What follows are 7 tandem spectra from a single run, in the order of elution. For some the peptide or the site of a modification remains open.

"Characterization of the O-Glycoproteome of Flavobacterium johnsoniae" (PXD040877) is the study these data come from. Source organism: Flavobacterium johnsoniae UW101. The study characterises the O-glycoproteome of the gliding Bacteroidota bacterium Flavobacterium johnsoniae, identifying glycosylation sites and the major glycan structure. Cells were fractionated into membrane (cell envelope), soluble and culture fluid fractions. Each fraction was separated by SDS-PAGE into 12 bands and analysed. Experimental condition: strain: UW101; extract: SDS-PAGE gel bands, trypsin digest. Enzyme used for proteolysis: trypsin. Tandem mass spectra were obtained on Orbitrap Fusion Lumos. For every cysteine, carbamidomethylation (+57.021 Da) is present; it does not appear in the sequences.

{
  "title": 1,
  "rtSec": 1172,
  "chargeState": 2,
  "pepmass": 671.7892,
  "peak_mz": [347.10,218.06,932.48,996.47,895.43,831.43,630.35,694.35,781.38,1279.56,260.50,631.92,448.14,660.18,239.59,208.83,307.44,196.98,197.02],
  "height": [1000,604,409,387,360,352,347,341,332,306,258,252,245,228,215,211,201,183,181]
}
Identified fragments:
ion	m/z
y6	694.35
y7	781.38
y8	895.43
y9	996.47
b2	218.06
b3	347.10
b4	448.14
y6-CH4SO	630.35
y8-CH4SO	831.43
y9-CH4SO	932.48
Proposed peptide: CGETNSGTM[Oxidation]TLR
Estimated probability: 90%
Also possible: none in contention
Modifications: oxidation on M9; Source protein: RemA (remA, A5FLS4); Order not fixed by the main ion series: C1-G2, G7-R12

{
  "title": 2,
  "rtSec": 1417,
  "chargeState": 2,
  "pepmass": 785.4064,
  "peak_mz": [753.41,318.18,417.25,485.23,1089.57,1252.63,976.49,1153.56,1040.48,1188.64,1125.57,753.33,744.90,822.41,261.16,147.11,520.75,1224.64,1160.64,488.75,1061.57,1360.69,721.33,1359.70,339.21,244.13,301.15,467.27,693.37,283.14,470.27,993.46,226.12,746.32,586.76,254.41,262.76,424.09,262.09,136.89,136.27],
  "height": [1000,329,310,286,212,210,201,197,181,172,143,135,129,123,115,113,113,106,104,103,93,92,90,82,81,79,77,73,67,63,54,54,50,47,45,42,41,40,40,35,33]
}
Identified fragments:
ion	m/z
y1	147.11
y2	261.16
y3	318.18
y4	417.25
b3	339.21
b4	467.27
b6	693.37
b7	822.41
b8²⁺	485.23
b9	1040.48
b9²⁺	520.75
b10	1153.56
b11	1252.63
y2-NH3	244.13
y3-NH3	301.15
b9-CH4SO	976.49
b10-CH4SO	1089.57
b11-CH4SO	1188.64
b13-CH4SO	1359.70
a10	1125.57
a11	1224.64
prec-CH4SO²⁺	753.41
internal QP	226.12
Proposed peptide: [Delta:H(2)C(2)]-VGRQPEEM[Oxidation]AIVGNK
Estimated probability: 80%
Also possible: none in contention

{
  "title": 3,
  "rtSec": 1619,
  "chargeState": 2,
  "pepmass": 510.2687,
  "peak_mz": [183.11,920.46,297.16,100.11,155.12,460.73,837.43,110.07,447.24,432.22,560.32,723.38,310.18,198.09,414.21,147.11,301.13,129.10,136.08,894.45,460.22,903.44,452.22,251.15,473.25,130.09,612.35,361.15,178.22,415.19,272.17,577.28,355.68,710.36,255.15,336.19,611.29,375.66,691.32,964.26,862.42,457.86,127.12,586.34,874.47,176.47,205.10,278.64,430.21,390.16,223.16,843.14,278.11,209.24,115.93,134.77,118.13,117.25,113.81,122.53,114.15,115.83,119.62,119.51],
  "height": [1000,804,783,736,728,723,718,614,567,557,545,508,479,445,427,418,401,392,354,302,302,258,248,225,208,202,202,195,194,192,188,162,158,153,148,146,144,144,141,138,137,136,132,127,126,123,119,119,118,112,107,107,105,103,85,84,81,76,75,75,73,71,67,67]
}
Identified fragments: no assignments
Proposed peptide: no confident match

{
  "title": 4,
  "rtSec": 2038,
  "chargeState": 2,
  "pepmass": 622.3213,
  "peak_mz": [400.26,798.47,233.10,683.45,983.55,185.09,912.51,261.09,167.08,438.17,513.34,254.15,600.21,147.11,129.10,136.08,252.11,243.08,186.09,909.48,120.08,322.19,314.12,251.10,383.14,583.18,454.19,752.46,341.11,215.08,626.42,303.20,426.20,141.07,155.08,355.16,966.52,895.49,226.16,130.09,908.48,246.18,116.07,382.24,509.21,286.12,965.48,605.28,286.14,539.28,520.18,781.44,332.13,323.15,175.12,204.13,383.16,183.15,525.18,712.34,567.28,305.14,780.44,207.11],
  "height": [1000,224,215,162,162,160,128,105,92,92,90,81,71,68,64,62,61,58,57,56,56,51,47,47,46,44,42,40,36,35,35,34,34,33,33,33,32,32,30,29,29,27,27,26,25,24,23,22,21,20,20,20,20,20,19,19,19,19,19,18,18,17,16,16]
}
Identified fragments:
ion	m/z
y1	147.11
y2	246.18
y3	303.20
y4	400.26
y5	513.34
y6	626.42
y7	683.45
y8	798.47
y9	912.51
y10	983.55
b2	261.09
b3	332.13
y1-H2O	129.10
y1-NH3	130.09
y4-H2O	382.24
y8-NH3	781.44
y9-NH3	895.49
y10-NH3	966.52
b2-H2O	243.08
b3-H2O	314.12
b6-H2O	600.21
a2	233.10
internal PG	155.08
internal AN	186.09
internal PGV	254.15
internal N[Deamidated]GL	286.14
Proposed peptide: EMANN[Deamidated]GLIPGVK
Estimated probability: 99%
Also possible: none in contention
Modifications: deamidation on N5; Source protein: Small ribosomal subunit protein uS14 (rpsN, A5FN08); Order not fixed by the main ion series: E1-M2

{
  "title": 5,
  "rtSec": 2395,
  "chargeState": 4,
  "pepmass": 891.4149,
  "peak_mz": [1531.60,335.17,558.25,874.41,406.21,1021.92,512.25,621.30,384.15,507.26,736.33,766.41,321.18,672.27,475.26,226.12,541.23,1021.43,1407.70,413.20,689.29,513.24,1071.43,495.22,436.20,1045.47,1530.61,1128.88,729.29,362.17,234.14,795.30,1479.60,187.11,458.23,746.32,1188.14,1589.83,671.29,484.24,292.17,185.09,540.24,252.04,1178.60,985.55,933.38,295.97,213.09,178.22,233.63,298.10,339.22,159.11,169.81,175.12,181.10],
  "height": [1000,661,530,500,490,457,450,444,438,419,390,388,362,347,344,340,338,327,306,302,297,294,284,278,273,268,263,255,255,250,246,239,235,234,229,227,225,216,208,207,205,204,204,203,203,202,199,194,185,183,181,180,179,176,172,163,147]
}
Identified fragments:
ion	m/z
y2	234.14
y3	321.18
y4	436.20
y7	795.30
y9	1071.43
y13	1531.60
y18²⁺	1021.92
b2	292.17
b6	766.41
b10	1178.60
b13	1407.70
internal PTY	362.17
internal PDGN	384.15
internal PSID	413.20
internal PTYL	475.26
internal PSIDA	484.24
internal PDGNK	512.25
Proposed peptide: YKPTYLPSIDASALPDGNKPMTMFEDDEN[Deamidated]SSK
Estimated probability: 90%
Also possible: none in contention
Modifications: deamidation on N29; Source protein: Hypothetical lipoprotein (Fjoh_4802, A5FAH6); Order not fixed by the main ion series: Y1-K2, P3-L6, P7-D10, A11-A13, P15-K19, P20-M23, F24-E25, D26-E28, S31-K32

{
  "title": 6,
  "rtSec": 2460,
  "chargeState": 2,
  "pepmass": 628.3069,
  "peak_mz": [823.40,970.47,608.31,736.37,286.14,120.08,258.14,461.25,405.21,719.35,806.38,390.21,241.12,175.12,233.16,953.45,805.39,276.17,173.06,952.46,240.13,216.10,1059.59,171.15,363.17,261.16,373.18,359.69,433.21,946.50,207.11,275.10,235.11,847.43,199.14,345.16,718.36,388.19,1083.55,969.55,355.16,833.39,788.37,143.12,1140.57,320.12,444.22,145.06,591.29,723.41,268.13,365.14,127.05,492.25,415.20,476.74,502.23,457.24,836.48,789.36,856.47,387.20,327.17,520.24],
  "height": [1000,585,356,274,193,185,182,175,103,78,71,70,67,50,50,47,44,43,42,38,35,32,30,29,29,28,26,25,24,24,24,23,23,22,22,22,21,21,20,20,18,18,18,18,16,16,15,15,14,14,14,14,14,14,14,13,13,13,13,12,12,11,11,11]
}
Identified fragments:
ion	m/z
y1	175.12
y2	276.17
y3	390.21
y4	461.25
y5	608.31
y6	736.37
y7	823.40
y8	970.47
y9	1083.55
y10	1140.57
b2	173.06
b3	286.14
b4	433.21
b5	520.24
y3-NH3	373.18
y4-NH3	444.22
y5-NH3	591.29
y6-H2O	718.36
y6-NH3	719.35
y6-H2O²⁺	359.69
y7-H2O	805.39
y7-NH3	806.38
y8-H2O	952.46
y8-NH3	953.45
y8-H2O²⁺	476.74
b3-H2O	268.13
b4-H2O	415.20
b5-H2O	502.23
a2	145.06
a3	258.14
a4	405.21
a5	492.25
internal FS-CO	207.11
internal SQ	216.10
internal LF-CO	233.16
internal FS	235.11
internal LF	261.16
internal FSQ-H2O	345.16
internal FSQ	363.17
imm. F	120.08
Proposed peptide: N[Deamidated]GLFSQFANTR
Estimated probability: 99%
Also possible: none in contention
Modifications: deamidation on N1; Source protein: Ferredoxin (Fjoh_1048, A5FL38); Order not fixed by the main ion series: none

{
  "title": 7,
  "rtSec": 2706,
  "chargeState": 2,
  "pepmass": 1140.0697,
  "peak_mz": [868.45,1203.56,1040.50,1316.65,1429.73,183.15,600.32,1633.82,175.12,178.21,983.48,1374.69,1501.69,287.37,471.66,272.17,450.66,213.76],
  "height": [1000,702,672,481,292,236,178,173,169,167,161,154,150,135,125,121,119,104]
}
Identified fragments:
ion	m/z
y1	175.12
y8	868.45
y9	983.48
y10	1040.50
y11	1203.56
y12	1316.65
y13	1429.73
y15	1633.82
internal PIGQGF	600.32
Proposed peptide: YSPIGQGFIIYGN[Deamidated]TSGTVTFR
Estimated probability: 90%
Also possible: none in contention
Modifications: deamidation on N13; Source protein: Secretion system C-terminal sorting domain-containing protein (Fjoh_3296, A5FEQ3); Order not fixed by the main ion series: Y1-Q6, G7-F8, T14-F20